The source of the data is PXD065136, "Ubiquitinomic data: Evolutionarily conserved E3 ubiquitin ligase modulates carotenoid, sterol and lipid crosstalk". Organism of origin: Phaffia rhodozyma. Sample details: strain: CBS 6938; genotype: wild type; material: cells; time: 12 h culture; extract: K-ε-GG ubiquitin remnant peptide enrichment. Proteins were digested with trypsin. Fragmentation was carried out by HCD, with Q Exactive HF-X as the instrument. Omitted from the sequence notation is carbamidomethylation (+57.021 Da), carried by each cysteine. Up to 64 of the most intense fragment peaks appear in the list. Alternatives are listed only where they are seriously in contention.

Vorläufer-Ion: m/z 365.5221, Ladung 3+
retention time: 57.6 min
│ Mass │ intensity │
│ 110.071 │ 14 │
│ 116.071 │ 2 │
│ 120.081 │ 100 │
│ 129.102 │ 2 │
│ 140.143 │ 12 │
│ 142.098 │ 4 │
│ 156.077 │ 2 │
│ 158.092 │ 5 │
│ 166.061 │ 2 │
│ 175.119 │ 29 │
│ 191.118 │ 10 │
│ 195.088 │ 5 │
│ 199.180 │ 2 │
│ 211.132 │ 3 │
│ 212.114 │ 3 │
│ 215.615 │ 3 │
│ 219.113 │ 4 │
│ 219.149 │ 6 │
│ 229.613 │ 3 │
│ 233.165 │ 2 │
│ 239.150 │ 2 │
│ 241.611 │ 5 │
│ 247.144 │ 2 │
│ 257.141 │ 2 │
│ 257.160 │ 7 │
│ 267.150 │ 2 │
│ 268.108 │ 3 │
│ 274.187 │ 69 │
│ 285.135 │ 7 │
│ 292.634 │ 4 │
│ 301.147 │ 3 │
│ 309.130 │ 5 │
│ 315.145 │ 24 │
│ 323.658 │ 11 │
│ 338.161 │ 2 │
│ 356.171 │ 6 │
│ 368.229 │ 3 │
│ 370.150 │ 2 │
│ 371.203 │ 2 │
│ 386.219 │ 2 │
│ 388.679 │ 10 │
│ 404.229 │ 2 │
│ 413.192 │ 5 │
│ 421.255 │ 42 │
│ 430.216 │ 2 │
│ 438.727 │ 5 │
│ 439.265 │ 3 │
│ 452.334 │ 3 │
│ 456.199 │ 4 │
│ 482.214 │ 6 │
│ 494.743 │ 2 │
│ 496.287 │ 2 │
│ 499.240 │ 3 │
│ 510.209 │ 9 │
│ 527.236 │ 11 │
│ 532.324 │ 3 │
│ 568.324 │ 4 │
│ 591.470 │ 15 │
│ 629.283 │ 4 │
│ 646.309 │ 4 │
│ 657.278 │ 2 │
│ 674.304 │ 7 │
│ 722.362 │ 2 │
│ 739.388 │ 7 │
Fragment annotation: {"175.119": "y1 +R", "274.187": "y2 +V", "421.255": "y3 +F", "211.132": "y3^2", "568.324": "y4 +F", "739.388": "y6 +GN", "438.727": "y7^2 +H", "219.113": "b2 +AF", "356.171": "b3 +H", "413.192": "b4 +G", "527.236": "b5 +N", "674.304": "b6 +F", "158.092": "y1-NH3", "257.160": "y2-NH3", "404.229": "y3-NH3", "722.362": "y6-NH3", "430.216": "y7-NH3^2", "338.161": "b3-H2O", "510.209": "b5-NH3", "657.278": "b6-NH3", "191.118": "a2", "499.240": "a5", "646.309": "a6", "195.088": "internal HG", "219.149": "internal FV-CO", "247.144": "internal FV", "257.141": "internal FH-CO", "285.135": "internal FH", "309.130": "internal HGN", "456.199": "internal FHGN", "110.071": "imm. H", "120.081": "imm. F"}
Ranking:
1. AFHGNFFVR, probability 0.99
Modified residues: none
Molecular formula: C53H71N15O11
Intensity explained: 72%
From protein: Cpii coat sec24 protein (A0A0F7SHF1)
Protein positions: 591-599
Observed mass: 1093.544 Da